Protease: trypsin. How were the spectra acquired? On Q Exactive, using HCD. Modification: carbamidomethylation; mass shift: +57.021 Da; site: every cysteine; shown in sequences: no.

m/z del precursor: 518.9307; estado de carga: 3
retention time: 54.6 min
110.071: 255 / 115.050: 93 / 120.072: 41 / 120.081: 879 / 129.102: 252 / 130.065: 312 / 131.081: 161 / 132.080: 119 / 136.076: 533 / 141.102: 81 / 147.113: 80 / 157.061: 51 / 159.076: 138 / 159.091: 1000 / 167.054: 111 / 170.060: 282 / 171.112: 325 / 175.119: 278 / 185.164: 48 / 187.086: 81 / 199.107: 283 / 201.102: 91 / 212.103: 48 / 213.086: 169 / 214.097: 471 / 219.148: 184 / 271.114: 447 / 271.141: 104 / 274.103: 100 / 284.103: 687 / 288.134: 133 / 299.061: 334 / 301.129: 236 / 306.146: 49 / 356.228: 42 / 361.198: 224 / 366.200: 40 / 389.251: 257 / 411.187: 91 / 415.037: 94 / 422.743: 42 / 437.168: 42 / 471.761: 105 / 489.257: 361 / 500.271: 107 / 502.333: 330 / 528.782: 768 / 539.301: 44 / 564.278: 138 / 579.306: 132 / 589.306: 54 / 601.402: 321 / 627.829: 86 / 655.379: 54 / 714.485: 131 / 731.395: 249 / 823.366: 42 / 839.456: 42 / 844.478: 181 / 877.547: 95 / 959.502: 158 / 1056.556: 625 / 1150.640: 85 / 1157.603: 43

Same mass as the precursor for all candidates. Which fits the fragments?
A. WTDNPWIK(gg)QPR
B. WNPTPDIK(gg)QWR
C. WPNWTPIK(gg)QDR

Chosen: B (WNPTPDIK(gg)QWR).

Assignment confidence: 0.99
Annotated peaks:
159.091	Imm-W
175.119	y1
284.103	b2-NH3
301.129	b2
361.198	y2
366.200	y4++
411.187	internal PTPD
422.743	y5++
489.257	y3
528.782	y7++
579.306	y8++
627.829	y9++
731.395	y4
844.478	y5
959.502	y6
1056.556	y7
1157.603	y8